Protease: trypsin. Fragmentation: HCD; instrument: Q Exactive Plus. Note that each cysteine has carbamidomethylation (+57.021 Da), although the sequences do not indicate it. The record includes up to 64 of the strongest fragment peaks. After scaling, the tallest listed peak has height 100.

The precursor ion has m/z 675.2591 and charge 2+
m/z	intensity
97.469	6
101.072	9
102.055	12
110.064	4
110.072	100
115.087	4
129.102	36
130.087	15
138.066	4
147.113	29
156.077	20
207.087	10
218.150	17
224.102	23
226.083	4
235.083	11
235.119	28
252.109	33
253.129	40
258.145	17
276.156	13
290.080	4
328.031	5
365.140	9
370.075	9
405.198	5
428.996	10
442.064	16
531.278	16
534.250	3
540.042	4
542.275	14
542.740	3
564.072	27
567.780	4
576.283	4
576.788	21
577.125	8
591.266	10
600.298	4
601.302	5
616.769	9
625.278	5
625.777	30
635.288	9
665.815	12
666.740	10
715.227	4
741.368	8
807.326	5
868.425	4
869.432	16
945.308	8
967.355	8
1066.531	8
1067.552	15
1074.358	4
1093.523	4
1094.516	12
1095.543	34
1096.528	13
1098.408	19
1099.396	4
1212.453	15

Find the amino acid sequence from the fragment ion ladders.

Precursor neutral mass is 1348.504 Da (m/z 675.2591, charge state 2+).

The y ladder begins at 19.018 (water plus a proton) and is read from the C-terminus:
y1 147.113: +128.095 = K
y2 276.156: +129.043 = E
y3 405.198: +129.042 = E
y5 635.288: +230.090 = a gap, perhaps E + T, or M + V
y7 807.326: +172.038 = a gap, perhaps D + G
y8 967.355: +160.029 = C(+57.02)
y9 1098.408: +131.053 = M
y10 1212.453: +114.045 = N
Difference between MH+ and the last y ion: 137.06 = H

b ions: N-terminus first, starting mass one proton (1.007):
b2 252.109: +251.102 = a gap, perhaps H + N
b ion 715.227: +463.118 = an unassigned stretch
b ion 945.308: +230.081 = a gap, perhaps E + T
b ion 1074.358: +129.050 = E
Interval from the last b ion to the full peptide (MH+ less H2O): 257.14 = a gap, perhaps E + K, or R + T

From these steps alone: HNMC(172.038 Da)(230.081 Da)EEK.

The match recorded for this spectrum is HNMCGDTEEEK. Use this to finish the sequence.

172.038 = GD (calculated 172.048)
230.081 = TE (calculated 230.090)
Total: 1348.502 Da calculated, 1348.504 Da from the precursor.

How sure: 99%
Ions assigned:
y1 +K 147.113
y2 +E 276.156
y3 +E 405.198
y5 +TE 635.288
y7 +GD 807.326
y8 +C 967.355
y9 +M 1098.408
y10 +N 1212.453
b2 +HN 252.109
b6 715.227
b8 +TE 945.308
b9 +E 1074.358
y1-H2O 129.102
y1-NH3 130.087
y2-H2O 258.145
b2-NH3 235.083
b3-H2O 365.140
p-NH3++ 666.740
imm E 102.055
imm H 110.072